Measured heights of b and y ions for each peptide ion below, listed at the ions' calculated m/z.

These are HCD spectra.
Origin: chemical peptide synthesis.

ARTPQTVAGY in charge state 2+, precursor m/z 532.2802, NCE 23
182.081	59	y1
228.146	3	b2
239.103	75	y2
310.140	52	y3
328.180	6	b6 2+
329.193	4	b3
377.714	21	b7 2+
409.208	5	y4
413.233	25	b8 2+
441.743	17	b9 2+
510.256	6	y5
554.305	14	b5
655.352	20	b6
735.367	4	y7
754.421	100	b7
825.458	96	b8
836.415	5	y8
882.479	50	b9

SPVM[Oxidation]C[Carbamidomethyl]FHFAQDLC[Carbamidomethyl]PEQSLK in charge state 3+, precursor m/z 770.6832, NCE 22
147.113	12	y1
185.092	9	b2
284.160	6	b3
351.195	10	y6 2+
431.196	13	b4
438.181	10	b7 2+
547.233	34	b9 2+
611.263	31	b10 2+
668.776	100	b11 2+
701.383	89	y6
725.318	50	b12 2+
786.877	11	y13 2+
805.333	63	b13 2+
861.413	82	y7
974.498	35	y8
1013.945	64	y16 2+
1063.479	54	y17 2+
1089.525	30	y9
1217.583	27	y10
1288.620	10	y11

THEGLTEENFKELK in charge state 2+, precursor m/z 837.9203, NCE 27
147.113	8	y1
239.114	100	b2
260.197	18	y2
368.156	49	b3
389.239	10	y3
425.178	13	b4
517.334	8	y4
538.262	28	b5
639.310	7	b6
643.804	3	b11 2+
664.403	6	y5
708.326	34	b12 2+
718.867	14	y12 2+
764.868	33	b13 2+
768.352	7	b7
778.446	8	y6
787.396	37	y13 2+
897.395	9	b8
907.488	11	y7
1011.438	4	b9
1036.531	17	y8
1137.579	48	y9
1158.506	12	b10
1250.663	11	y10
1286.601	12	b11
1307.684	60	y11
1415.644	12	b12
1436.727	85	y12
1528.728	3	b13

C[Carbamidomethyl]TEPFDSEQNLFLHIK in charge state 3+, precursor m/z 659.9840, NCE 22
147.113	3	y1
260.197	2	y2
262.086	15	b2
391.128	15	b3
397.256	4	y3
506.801	2	y8 2+
510.340	4	y4
571.322	2	y9 2+
614.838	5	y10 2+
635.249	2	b5
657.408	11	y5
672.351	4	y11 2+
745.886	4	y12 2+
750.276	6	b6
770.492	4	y6
794.412	100	y13 2+
837.308	1	b7
858.933	41	y14 2+
884.535	7	y7
909.457	7	y15 2+
916.420	2	b15 2+
966.351	2	b8
1012.594	3	y8
1208.452	2	b10

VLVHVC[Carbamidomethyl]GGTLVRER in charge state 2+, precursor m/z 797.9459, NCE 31
175.119	55	y1
213.160	32	b2
304.162	9	y2
449.287	52	b4
548.355	34	b5
573.806	10	y10 2+
642.336	100	y11 2+
691.870	55	y12 2+
708.386	10	b6
748.412	18	y13 2+
887.506	9	y8
1047.536	45	y9
1146.605	18	y10
1283.664	10	y11
1420.773	32	b13

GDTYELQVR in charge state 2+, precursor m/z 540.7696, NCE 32
173.056	8	b2
175.119	12	y1
274.103	16	b3
274.187	12	y2
402.246	23	y3
404.222	4	y6 2+
454.745	1	y7 2+
515.330	58	y4
566.209	2	b5
644.373	100	y5
807.436	51	y6
908.484	11	y7

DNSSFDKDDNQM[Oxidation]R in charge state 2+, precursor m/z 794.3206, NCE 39
175.119	31	y1
230.077	100	b2
317.109	21	b3
322.154	4	y2
404.141	2	b4
450.213	3	y3
461.706	5	y7 2+
519.219	5	y8 2+
564.256	15	y4
592.754	3	y9 2+
636.270	3	y10 2+
679.283	10	y5
794.310	21	y6
909.358	5	b8
922.405	8	y7
1024.385	4	b9
1037.432	7	y8
1184.500	2	y9

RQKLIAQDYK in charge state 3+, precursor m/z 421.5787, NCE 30
147.113	30	y1
263.677	47	b4 2+
285.167	9	b2
310.176	100	y2
320.219	12	b5 2+
413.262	51	b3
419.767	4	b7 2+
425.203	15	y3
477.280	52	b8 2+
526.346	47	b4
553.262	13	y4
624.299	72	y5
639.430	15	b5
710.467	8	b6
737.383	31	y6
850.467	3	y7

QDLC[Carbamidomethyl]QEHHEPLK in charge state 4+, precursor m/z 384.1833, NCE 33
147.113	100	y1
179.128	10	y3 2+
244.093	11	b2
260.197	37	y2
312.179	15	y5 2+
350.147	6	b8 3+
357.177	14	b3
357.250	88	y3
380.709	26	y6 2+
393.185	3	y9 3+
445.230	6	y7 2+
486.292	13	y4
509.259	4	y8 2+
589.275	27	y9 2+
623.351	26	y5
645.817	2	y10 2+
760.410	8	y6
889.453	6	y7

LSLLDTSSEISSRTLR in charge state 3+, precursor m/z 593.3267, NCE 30
175.119	3	y1
201.123	16	b2
314.207	8	b3
427.292	2	b4
524.791	4	y9 2+
568.307	11	y10 2+
618.831	44	y11 2+
676.344	100	y12 2+
732.886	88	y13 2+
789.428	60	y14 2+
832.944	59	y15 2+